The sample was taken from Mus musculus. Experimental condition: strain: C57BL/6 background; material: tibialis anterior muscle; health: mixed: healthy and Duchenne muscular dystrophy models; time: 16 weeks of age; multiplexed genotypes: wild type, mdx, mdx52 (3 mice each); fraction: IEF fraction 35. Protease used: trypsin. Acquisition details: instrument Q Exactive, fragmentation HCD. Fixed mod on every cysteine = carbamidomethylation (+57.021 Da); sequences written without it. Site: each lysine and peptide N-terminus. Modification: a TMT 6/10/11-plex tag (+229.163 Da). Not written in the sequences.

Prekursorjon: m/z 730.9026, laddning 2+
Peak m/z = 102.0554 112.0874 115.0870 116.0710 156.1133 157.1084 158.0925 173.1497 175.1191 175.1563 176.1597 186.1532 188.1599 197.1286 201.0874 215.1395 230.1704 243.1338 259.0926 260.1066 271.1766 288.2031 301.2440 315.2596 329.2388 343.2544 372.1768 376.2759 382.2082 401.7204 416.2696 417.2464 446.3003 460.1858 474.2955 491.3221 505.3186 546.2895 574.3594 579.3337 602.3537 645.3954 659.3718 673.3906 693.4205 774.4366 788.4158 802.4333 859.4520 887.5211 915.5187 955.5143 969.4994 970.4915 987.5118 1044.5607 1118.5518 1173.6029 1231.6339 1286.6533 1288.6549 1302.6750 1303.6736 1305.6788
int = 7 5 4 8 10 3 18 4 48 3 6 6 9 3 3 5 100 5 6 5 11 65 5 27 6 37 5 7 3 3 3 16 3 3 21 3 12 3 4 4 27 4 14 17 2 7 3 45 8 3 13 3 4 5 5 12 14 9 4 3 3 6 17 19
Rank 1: LMQAEIEELR (high)
PTMs: only the fixed ones
Elemental formula: C60[13C]4H110N15[15N]O20S
Protein match: Myosin-4 (Myh4, Q5SX39)
Position in protein: 1684-1693
Taxon: Mus musculus
Neutral mass: 1459.791 Da
Stretches of unproven order: none
Interpreted peaks: 230.1704: tag ion | 288.2031: y2 | 175.1191: y1 | 802.4333: b5 | 343.2544: b1 | 315.2596: a1 | 602.3537: b3 | 474.2955: b2 | 158.0925: y1-NH3 | 673.3906: b4 | 417.2464: y3 | 1118.5518: y9 | 659.3718: y5 | 915.5187: b6 | 1044.5607: b7 | 271.1766: y2-NH3 | 1173.6029: b8 | 859.4520: y7 | 774.4366: a5 | 102.0554: immonium E | 259.0926: int EE | 260.1066: int MQ | 112.0874: immonium R-NH3 | 243.1338: int EI | 372.1768: int EIE | 970.4915: y8-NH3 | 987.5118: y8 | 215.1395: int EI-CO | 969.4994: y8-H2O | 574.3594: a3 | 645.3954: a4 | 446.3003: a2 | 788.4158: y6 | 460.1858: int MQAE | 887.5211: a6 | 201.0874: int AE | 157.1084: y1-H2O | 546.2895: y4